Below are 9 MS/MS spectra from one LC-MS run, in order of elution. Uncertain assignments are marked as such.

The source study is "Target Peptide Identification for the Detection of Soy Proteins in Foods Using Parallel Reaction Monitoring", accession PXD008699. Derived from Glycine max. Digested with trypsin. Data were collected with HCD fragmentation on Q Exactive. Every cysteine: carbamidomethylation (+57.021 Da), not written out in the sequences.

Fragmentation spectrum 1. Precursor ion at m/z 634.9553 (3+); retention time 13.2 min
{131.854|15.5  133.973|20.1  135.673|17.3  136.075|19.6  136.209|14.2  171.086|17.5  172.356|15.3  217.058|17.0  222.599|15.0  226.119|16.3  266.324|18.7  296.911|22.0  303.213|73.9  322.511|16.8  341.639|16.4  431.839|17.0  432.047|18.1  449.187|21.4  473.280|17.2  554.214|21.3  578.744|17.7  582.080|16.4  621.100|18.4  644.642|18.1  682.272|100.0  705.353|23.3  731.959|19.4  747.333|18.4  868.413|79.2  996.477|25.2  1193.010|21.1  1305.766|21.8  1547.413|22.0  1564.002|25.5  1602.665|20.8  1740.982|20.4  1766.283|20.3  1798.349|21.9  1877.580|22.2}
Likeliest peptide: HQCQQPQQYTEGDKR
Conf.: 90%
Mods: only the fixed ones
Cleavages seen: 6 of 14
Protein: Cupin type-1 domain-containing protein (LOC100787186, I1L860)
Taxon: Glycine max
Fragment annotation:
{131.854|15.5 [unassigned]  133.973|20.1 [unassigned]  135.673|17.3 [unassigned]  136.075|19.6 [imm(Y)]  136.209|14.2 [unassigned]  171.086|17.5 [unassigned]  172.356|15.3 [unassigned]  217.058|17.0 [unassigned]  222.599|15.0 [unassigned]  226.119|16.3 [unassigned]  266.324|18.7 [unassigned]  296.911|22.0 [unassigned]  303.213|73.9 [y2]  322.511|16.8 [unassigned]  341.639|16.4 [b5²⁺]  431.839|17.0 [unassigned]  432.047|18.1 [unassigned]  449.187|21.4 [unassigned]  473.280|17.2 [unassigned]  554.214|21.3 [b4]  578.744|17.7 [unassigned]  582.080|16.4 [unassigned]  621.100|18.4 [unassigned]  644.642|18.1 [unassigned]  682.272|100.0 [b5]  705.353|23.3 [y6]  731.959|19.4 [unassigned]  747.333|18.4 [internal PQQYTE]  868.413|79.2 [y7]  996.477|25.2 [y8]  1193.010|21.1 [unassigned]  1305.766|21.8 [unassigned]  1547.413|22.0 [unassigned]  1564.002|25.5 [unassigned]  1602.665|20.8 [unassigned]  1740.982|20.4 [unassigned]  1766.283|20.3 [unassigned]  1798.349|21.9 [unassigned]  1877.580|22.2 [unassigned]}

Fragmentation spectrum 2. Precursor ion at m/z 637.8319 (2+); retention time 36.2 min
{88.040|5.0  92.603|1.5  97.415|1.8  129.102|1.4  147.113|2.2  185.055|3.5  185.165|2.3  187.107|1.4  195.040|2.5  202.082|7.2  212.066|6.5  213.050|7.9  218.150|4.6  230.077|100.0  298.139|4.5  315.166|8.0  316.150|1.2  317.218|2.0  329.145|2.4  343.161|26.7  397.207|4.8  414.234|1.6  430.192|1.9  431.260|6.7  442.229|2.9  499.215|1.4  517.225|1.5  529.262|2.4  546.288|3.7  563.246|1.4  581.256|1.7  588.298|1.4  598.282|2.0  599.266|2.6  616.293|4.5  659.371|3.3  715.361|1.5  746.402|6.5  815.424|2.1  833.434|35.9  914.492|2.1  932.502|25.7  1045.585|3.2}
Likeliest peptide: DNIVSSLDNVAK
Conf.: 99%
Mods: none
Cleavages seen: 10 of 11
Fragment annotation:
{88.040|5.0 [a1]  92.603|1.5 [unassigned]  97.415|1.8 [unassigned]  129.102|1.4 [y1-H2O]  147.113|2.2 [y1]  185.055|3.5 [unassigned]  185.165|2.3 [unassigned]  187.107|1.4 [internal VS]  195.040|2.5 [unassigned]  202.082|7.2 [a2]  212.066|6.5 [b2-H2O]  213.050|7.9 [b2-NH3]  218.150|4.6 [y2]  230.077|100.0 [b2]  298.139|4.5 [internal SLD-H2O]  315.166|8.0 [a3]  316.150|1.2 [internal SLD]  317.218|2.0 [y3]  329.145|2.4 [internal DNV]  343.161|26.7 [b3]  397.207|4.8 [unassigned]  414.234|1.6 [y4-NH3]  430.192|1.9 [internal SLDN]  431.260|6.7 [y4]  442.229|2.9 [b4]  499.215|1.4 [unassigned]  517.225|1.5 [unassigned]  529.262|2.4 [b5]  546.288|3.7 [y5]  563.246|1.4 [unassigned]  581.256|1.7 [unassigned]  588.298|1.4 [a6]  598.282|2.0 [b6-H2O]  599.266|2.6 [b6-NH3]  616.293|4.5 [b6]  659.371|3.3 [y6]  715.361|1.5 [unassigned]  746.402|6.5 [y7]  815.424|2.1 [y8-H2O]  833.434|35.9 [y8]  914.492|2.1 [y9-H2O]  932.502|25.7 [y9]  1045.585|3.2 [y10]}

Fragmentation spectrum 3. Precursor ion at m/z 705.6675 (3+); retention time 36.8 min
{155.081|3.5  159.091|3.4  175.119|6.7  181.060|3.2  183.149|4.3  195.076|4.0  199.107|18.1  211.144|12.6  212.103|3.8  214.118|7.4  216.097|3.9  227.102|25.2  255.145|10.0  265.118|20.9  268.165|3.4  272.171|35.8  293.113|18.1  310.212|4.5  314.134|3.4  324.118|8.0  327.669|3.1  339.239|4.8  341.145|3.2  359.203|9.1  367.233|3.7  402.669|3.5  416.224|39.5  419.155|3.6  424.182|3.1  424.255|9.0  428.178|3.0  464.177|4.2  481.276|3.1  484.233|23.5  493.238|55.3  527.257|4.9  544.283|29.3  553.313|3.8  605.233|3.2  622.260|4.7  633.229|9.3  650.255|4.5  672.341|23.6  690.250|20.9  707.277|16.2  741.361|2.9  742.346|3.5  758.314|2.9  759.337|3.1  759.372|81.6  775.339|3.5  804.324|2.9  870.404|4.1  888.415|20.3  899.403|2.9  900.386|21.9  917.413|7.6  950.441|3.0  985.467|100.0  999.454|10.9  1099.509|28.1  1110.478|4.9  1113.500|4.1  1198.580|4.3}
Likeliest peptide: YEGNWGPLVNPESQQGSPR
Conf.: 99%
Mods: none
Cleavages seen: 16 of 18
Protein: Glycinin G4 (GY4, P02858)
Taxon: Glycine max
Fragment annotation:
{155.081|3.5 [internal GP]  159.091|3.4 [imm(W)]  175.119|6.7 [y1]  181.060|3.2 [unassigned]  183.149|4.3 [internal PL-CO]  195.076|4.0 [unassigned]  199.107|18.1 [internal PE-CO]  211.144|12.6 [internal PL]  212.103|3.8 [internal NP]  214.118|7.4 [internal VN]  216.097|3.9 [internal SQ]  227.102|25.2 [internal PE]  255.145|10.0 [y2-NH3]  265.118|20.9 [a2]  268.165|3.4 [internal GPL]  272.171|35.8 [y2]  293.113|18.1 [b2]  310.212|4.5 [internal PLV]  314.134|3.4 [internal PES]  324.118|8.0 [unassigned]  327.669|3.1 [y6-H2O²⁺]  339.239|4.8 [unassigned]  341.145|3.2 [internal NPE]  359.203|9.1 [y3]  367.233|3.7 [internal GPLV]  402.669|3.5 [unassigned]  416.224|39.5 [y4]  419.155|3.6 [unassigned]  424.182|3.1 [unassigned]  424.255|9.0 [internal PLVN]  428.178|3.0 [internal NPES]  464.177|4.2 [b4]  481.276|3.1 [unassigned]  484.233|23.5 [y9-H2O²⁺]  493.238|55.3 [y9²⁺]  527.257|4.9 [y5-NH3]  544.283|29.3 [y5]  553.313|3.8 [unassigned]  605.233|3.2 [unassigned]  622.260|4.7 [a5]  633.229|9.3 [b5-NH3]  650.255|4.5 [b5]  672.341|23.6 [y6]  690.250|20.9 [b6-NH3]  707.277|16.2 [b6]  741.361|2.9 [y7-H2O]  742.346|3.5 [y7-NH3]  758.314|2.9 [unassigned]  759.337|3.1 [unassigned]  759.372|81.6 [y7]  775.339|3.5 [unassigned]  804.324|2.9 [b7]  870.404|4.1 [y8-H2O]  888.415|20.3 [y8]  899.403|2.9 [b8-H2O]  900.386|21.9 [b8-NH3]  917.413|7.6 [b8]  950.441|3.0 [unassigned]  985.467|100.0 [y9]  999.454|10.9 [b9-NH3]  1099.509|28.1 [y10]  1110.478|4.9 [unassigned]  1113.500|4.1 [b10-NH3]  1198.580|4.3 [y11]}

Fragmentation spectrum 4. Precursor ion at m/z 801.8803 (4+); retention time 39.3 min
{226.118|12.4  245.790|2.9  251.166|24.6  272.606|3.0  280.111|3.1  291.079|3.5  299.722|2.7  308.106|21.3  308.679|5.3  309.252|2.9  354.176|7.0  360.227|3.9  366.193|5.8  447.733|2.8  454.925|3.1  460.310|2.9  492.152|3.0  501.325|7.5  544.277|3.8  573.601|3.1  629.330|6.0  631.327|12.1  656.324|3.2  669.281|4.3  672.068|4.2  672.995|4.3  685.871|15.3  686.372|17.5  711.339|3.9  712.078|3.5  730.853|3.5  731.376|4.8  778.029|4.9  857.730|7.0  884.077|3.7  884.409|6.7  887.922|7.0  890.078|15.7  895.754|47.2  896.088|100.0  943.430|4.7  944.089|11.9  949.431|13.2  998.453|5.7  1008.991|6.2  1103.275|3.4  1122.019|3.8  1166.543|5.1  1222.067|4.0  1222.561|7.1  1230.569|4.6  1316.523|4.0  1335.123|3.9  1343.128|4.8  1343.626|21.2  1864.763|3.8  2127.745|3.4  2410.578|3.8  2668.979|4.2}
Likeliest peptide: LVFCPQQAEDNKCEDIGIQIDDDGIRR
Conf.: 99%
Mods: only the fixed ones
Cleavages seen: 13 of 26
Protein: Kunitz-type trypsin inhibitor KTI1 (KTI1, P25272)
Taxon: Glycine max
Fragment annotation:
{226.118|12.4 [unassigned]  245.790|2.9 [unassigned]  251.166|24.6 [y4²⁺]  272.606|3.0 [unassigned]  280.111|3.1 [unassigned]  291.079|3.5 [unassigned]  299.722|2.7 [unassigned]  308.106|21.3 [unassigned]  308.679|5.3 [y5²⁺]  309.252|2.9 [unassigned]  354.176|7.0 [internal PQQ]  360.227|3.9 [b3]  366.193|5.8 [y6²⁺]  447.733|2.8 [unassigned]  454.925|3.1 [unassigned]  460.310|2.9 [unassigned]  492.152|3.0 [unassigned]  501.325|7.5 [y4]  544.277|3.8 [y9²⁺]  573.601|3.1 [unassigned]  629.330|6.0 [y11²⁺]  631.327|12.1 [unassigned]  656.324|3.2 [unassigned]  669.281|4.3 [internal PQQAED]  672.068|4.2 [unassigned]  672.995|4.3 [y17³⁺]  685.871|15.3 [y12²⁺]  686.372|17.5 [y12²⁺ iso1]  711.339|3.9 [y18³⁺]  712.078|3.5 [y24⁴⁺]  730.853|3.5 [unassigned]  731.376|4.8 [y6]  778.029|4.9 [y20³⁺]  857.730|7.0 [unassigned]  884.077|3.7 [unassigned]  884.409|6.7 [unassigned]  887.922|7.0 [y15²⁺]  890.078|15.7 [unassigned]  895.754|47.2 [y23³⁺]  896.088|100.0 [y23³⁺ iso1]  943.430|4.7 [unassigned]  944.089|11.9 [unassigned]  949.431|13.2 [unassigned]  998.453|5.7 [unassigned]  1008.991|6.2 [y17²⁺]  1103.275|3.4 [unassigned]  1122.019|3.8 [y19-H2O²⁺]  1166.543|5.1 [y20²⁺]  1222.067|4.0 [y21-NH3²⁺]  1222.561|7.1 [y21-NH3²⁺ iso1]  1230.569|4.6 [y21²⁺]  1316.523|4.0 [unassigned]  1335.123|3.9 [unassigned]  1343.128|4.8 [y23²⁺]  1343.626|21.2 [unassigned]  1864.763|3.8 [unassigned]  2127.745|3.4 [unassigned]  2410.578|3.8 [unassigned]  2668.979|4.2 [unassigned]}

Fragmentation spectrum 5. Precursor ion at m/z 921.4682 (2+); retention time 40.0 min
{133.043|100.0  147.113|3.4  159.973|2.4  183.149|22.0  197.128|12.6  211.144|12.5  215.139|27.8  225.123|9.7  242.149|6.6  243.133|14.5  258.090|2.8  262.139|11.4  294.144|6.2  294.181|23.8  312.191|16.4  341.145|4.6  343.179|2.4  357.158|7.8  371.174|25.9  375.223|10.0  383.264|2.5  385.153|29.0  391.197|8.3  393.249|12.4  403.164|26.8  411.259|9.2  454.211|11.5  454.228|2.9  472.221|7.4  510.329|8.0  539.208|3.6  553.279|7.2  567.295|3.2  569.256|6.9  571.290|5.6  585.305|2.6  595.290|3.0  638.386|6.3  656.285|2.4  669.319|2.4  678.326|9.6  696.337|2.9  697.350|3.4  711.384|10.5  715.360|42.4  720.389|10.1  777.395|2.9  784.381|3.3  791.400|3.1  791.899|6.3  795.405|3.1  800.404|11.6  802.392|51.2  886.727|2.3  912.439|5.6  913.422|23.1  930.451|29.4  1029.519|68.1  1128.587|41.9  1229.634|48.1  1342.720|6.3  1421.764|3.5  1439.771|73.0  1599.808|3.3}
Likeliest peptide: EICPLTVVQSPNELDK
Conf.: 99%
Mods: only the fixed ones
Cleavages seen: 12 of 15
Protein: Kunitz-type trypsin inhibitor KTI1 (KTI1, P25272)
Taxon: Glycine max
Fragment annotation:
{133.043|100.0 [imm(C(cam))]  147.113|3.4 [y1]  159.973|2.4 [unassigned]  183.149|22.0 [internal PL-CO]  197.128|12.6 [unassigned]  211.144|12.5 [internal PL]  215.139|27.8 [a2]  225.123|9.7 [b2-H2O]  242.149|6.6 [unassigned]  243.133|14.5 [b2]  258.090|2.8 [internal CP]  262.139|11.4 [y2]  294.144|6.2 [unassigned]  294.181|23.8 [internal PLT-H2O]  312.191|16.4 [internal PLT]  341.145|4.6 [internal PNE]  343.179|2.4 [unassigned]  357.158|7.8 [unassigned]  371.174|25.9 [internal ICP]  375.223|10.0 [y3]  383.264|2.5 [unassigned]  385.153|29.0 [b3-H2O]  391.197|8.3 [unassigned]  393.249|12.4 [unassigned]  403.164|26.8 [b3]  411.259|9.2 [internal PLTV]  454.211|11.5 [unassigned]  454.228|2.9 [internal PNEL]  472.221|7.4 [internal CPLT]  510.329|8.0 [internal PLTVV]  539.208|3.6 [unassigned]  553.279|7.2 [unassigned]  567.295|3.2 [unassigned]  569.256|6.9 [internal PNELD]  571.290|5.6 [unassigned]  585.305|2.6 [unassigned]  595.290|3.0 [b5-H2O]  638.386|6.3 [internal PLTVVQ]  656.285|2.4 [unassigned]  669.319|2.4 [unassigned]  678.326|9.6 [unassigned]  696.337|2.9 [b6-H2O]  697.350|3.4 [y6-H2O]  711.384|10.5 [y13-H2O²⁺]  715.360|42.4 [y6]  720.389|10.1 [y13²⁺]  777.395|2.9 [unassigned]  784.381|3.3 [y7-H2O]  791.400|3.1 [y14-H2O²⁺]  791.899|6.3 [unassigned]  795.405|3.1 [b7-H2O]  800.404|11.6 [y14²⁺]  802.392|51.2 [y7]  886.727|2.3 [unassigned]  912.439|5.6 [y8-H2O]  913.422|23.1 [y8-NH3]  930.451|29.4 [y8]  1029.519|68.1 [y9]  1128.587|41.9 [y10]  1229.634|48.1 [y11]  1342.720|6.3 [y12]  1421.764|3.5 [y13-H2O]  1439.771|73.0 [y13]  1599.808|3.3 [y14]}

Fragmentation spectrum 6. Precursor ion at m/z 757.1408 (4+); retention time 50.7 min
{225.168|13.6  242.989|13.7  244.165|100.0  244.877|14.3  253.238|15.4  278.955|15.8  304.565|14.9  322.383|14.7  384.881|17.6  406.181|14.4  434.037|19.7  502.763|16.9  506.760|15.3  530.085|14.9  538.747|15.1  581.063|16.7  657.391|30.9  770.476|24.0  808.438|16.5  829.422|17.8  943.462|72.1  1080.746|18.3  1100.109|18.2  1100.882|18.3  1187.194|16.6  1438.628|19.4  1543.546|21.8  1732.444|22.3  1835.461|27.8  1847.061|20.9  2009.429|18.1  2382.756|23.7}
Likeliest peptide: FRLPEDANPNQISCTLENGVLNVTVPK
Conf.: 60%
Fragment annotation:
{225.168|13.6 [unassigned]  242.989|13.7 [unassigned]  244.165|100.0 [y2]  244.877|14.3 [unassigned]  253.238|15.4 [unassigned]  278.955|15.8 [unassigned]  304.565|14.9 [unassigned]  322.383|14.7 [unassigned]  384.881|17.6 [unassigned]  406.181|14.4 [unassigned]  434.037|19.7 [unassigned]  502.763|16.9 [unassigned]  506.760|15.3 [unassigned]  530.085|14.9 [unassigned]  538.747|15.1 [unassigned]  581.063|16.7 [unassigned]  657.391|30.9 [y6]  770.476|24.0 [y7]  808.438|16.5 [unassigned]  829.422|17.8 [b7]  943.462|72.1 [b8]  1080.746|18.3 [unassigned]  1100.109|18.2 [unassigned]  1100.882|18.3 [unassigned]  1187.194|16.6 [unassigned]  1438.628|19.4 [unassigned]  1543.546|21.8 [unassigned]  1732.444|22.3 [unassigned]  1835.461|27.8 [unassigned]  1847.061|20.9 [unassigned]  2009.429|18.1 [unassigned]  2382.756|23.7 [unassigned]}

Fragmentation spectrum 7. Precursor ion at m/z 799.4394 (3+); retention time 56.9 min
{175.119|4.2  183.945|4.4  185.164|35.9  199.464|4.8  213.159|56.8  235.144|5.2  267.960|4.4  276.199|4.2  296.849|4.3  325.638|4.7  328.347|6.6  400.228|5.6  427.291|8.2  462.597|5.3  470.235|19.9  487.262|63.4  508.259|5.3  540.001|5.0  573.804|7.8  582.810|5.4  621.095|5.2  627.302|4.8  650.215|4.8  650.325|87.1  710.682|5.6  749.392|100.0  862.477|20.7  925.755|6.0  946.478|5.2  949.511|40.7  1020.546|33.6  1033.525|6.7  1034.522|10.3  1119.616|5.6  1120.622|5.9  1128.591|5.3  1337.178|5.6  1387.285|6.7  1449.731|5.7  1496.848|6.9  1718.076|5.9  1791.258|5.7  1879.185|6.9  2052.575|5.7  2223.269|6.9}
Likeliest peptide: VLITYDASTSLLVASLVYPSQR
Conf.: 90%
Mods: none
Cleavages seen: 10 of 21
Protein: Lectin (LE1, P05046)
Taxon: Glycine max
Fragment annotation:
{175.119|4.2 [y1]  183.945|4.4 [unassigned]  185.164|35.9 [a2]  199.464|4.8 [unassigned]  213.159|56.8 [b2]  235.144|5.2 [unassigned]  267.960|4.4 [unassigned]  276.199|4.2 [unassigned]  296.849|4.3 [unassigned]  325.638|4.7 [unassigned]  328.347|6.6 [unassigned]  400.228|5.6 [unassigned]  427.291|8.2 [b4]  462.597|5.3 [unassigned]  470.235|19.9 [y4-NH3]  487.262|63.4 [y4]  508.259|5.3 [unassigned]  540.001|5.0 [unassigned]  573.804|7.8 [unassigned]  582.810|5.4 [unassigned]  621.095|5.2 [unassigned]  627.302|4.8 [unassigned]  650.215|4.8 [unassigned]  650.325|87.1 [y5]  710.682|5.6 [unassigned]  749.392|100.0 [y6]  862.477|20.7 [y7]  925.755|6.0 [unassigned]  946.478|5.2 [unassigned]  949.511|40.7 [y8]  1020.546|33.6 [y9]  1033.525|6.7 [b10-H2O]  1034.522|10.3 [unassigned]  1119.616|5.6 [y10]  1120.622|5.9 [y10 iso1]  1128.591|5.3 [unassigned]  1337.178|5.6 [unassigned]  1387.285|6.7 [unassigned]  1449.731|5.7 [unassigned]  1496.848|6.9 [unassigned]  1718.076|5.9 [unassigned]  1791.258|5.7 [unassigned]  1879.185|6.9 [unassigned]  2052.575|5.7 [unassigned]  2223.269|6.9 [unassigned]}

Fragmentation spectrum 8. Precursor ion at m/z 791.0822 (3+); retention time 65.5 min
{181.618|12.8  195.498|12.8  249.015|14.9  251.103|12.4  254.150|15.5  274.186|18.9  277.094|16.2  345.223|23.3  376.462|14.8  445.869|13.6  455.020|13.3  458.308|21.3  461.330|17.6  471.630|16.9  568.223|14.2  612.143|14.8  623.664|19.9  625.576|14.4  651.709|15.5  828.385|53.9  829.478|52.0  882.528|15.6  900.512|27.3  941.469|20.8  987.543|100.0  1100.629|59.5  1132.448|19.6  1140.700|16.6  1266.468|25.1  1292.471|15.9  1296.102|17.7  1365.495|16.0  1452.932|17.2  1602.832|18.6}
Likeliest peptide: DYHVIAEIACVLSAEELLAVR
Conf.: 90%
Mods: only the fixed ones
Cleavages seen: 9 of 20
Fragment annotation:
{181.618|12.8 [unassigned]  195.498|12.8 [unassigned]  249.015|14.9 [unassigned]  251.103|12.4 [a2]  254.150|15.5 [unassigned]  274.186|18.9 [y2]  277.094|16.2 [unassigned]  345.223|23.3 [y3]  376.462|14.8 [unassigned]  445.869|13.6 [unassigned]  455.020|13.3 [unassigned]  458.308|21.3 [y4]  461.330|17.6 [unassigned]  471.630|16.9 [unassigned]  568.223|14.2 [unassigned]  612.143|14.8 [unassigned]  623.664|19.9 [unassigned]  625.576|14.4 [unassigned]  651.709|15.5 [unassigned]  828.385|53.9 [b7]  829.478|52.0 [y7]  882.528|15.6 [unassigned]  900.512|27.3 [y8]  941.469|20.8 [b8]  987.543|100.0 [y9]  1100.629|59.5 [y10]  1132.448|19.6 [unassigned]  1140.700|16.6 [unassigned]  1266.468|25.1 [unassigned]  1292.471|15.9 [unassigned]  1296.102|17.7 [unassigned]  1365.495|16.0 [unassigned]  1452.932|17.2 [unassigned]  1602.832|18.6 [unassigned]}

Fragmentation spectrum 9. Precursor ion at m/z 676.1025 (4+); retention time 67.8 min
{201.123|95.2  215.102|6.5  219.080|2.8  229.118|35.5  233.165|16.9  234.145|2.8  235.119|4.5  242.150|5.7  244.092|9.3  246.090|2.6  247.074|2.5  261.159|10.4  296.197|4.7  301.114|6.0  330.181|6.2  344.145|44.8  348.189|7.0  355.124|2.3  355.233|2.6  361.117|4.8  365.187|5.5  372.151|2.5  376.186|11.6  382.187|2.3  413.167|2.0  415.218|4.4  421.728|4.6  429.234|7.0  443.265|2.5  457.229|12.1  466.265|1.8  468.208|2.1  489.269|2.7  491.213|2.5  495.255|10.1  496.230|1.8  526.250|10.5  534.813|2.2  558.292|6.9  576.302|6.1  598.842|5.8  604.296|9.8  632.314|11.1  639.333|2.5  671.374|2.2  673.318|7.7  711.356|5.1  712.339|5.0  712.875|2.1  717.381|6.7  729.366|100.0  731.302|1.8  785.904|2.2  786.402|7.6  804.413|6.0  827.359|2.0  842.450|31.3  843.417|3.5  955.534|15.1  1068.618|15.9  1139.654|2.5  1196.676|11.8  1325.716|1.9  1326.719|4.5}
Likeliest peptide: DLDIFLSIVDMNEGALLLPHFNSK
Conf.: 99%
Mods: none
Cleavages seen: 19 of 23
Fragment annotation:
{201.123|95.2 [a2]  215.102|6.5 [internal VD]  219.080|2.8 [internal DM-CO]  229.118|35.5 [b2]  233.165|16.9 [internal IF-CO]  234.145|2.8 [y2]  235.119|4.5 [internal PH]  242.150|5.7 [internal GAL]  244.092|9.3 [internal NE]  246.090|2.6 [internal MN]  247.074|2.5 [internal DM]  261.159|10.4 [internal IF]  296.197|4.7 [unassigned]  301.114|6.0 [internal NEG]  330.181|6.2 [y3-H2O]  344.145|44.8 [b3]  348.189|7.0 [y3]  355.124|2.3 [unassigned]  355.233|2.6 [internal GALL]  361.117|4.8 [internal DMN]  365.187|5.5 [y6²⁺]  372.151|2.5 [internal NEGA]  376.186|11.6 [internal DIF]  382.187|2.3 [internal PHF]  413.167|2.0 [unassigned]  415.218|4.4 [internal SIVD]  421.728|4.6 [y7²⁺]  429.234|7.0 [a4]  443.265|2.5 [unassigned]  457.229|12.1 [b4]  466.265|1.8 [unassigned]  468.208|2.1 [unassigned]  489.269|2.7 [internal LDIF]  491.213|2.5 [unassigned]  495.255|10.1 [y4]  496.230|1.8 [internal PHFN]  526.250|10.5 [unassigned]  534.813|2.2 [y9²⁺]  558.292|6.9 [unassigned]  576.302|6.1 [a5]  598.842|5.8 [y11²⁺]  604.296|9.8 [b5]  632.314|11.1 [y5]  639.333|2.5 [unassigned]  671.374|2.2 [unassigned]  673.318|7.7 [unassigned]  711.356|5.1 [y6-H2O]  712.339|5.0 [y6-NH3]  712.875|2.1 [unassigned]  717.381|6.7 [b6]  729.366|100.0 [y6]  731.302|1.8 [unassigned]  785.904|2.2 [y14²⁺]  786.402|7.6 [b7-H2O]  804.413|6.0 [b7]  827.359|2.0 [unassigned]  842.450|31.3 [y7]  843.417|3.5 [y15²⁺]  955.534|15.1 [y8]  1068.618|15.9 [y9]  1139.654|2.5 [y10]  1196.676|11.8 [y11]  1325.716|1.9 [y12]  1326.719|4.5 [unassigned]}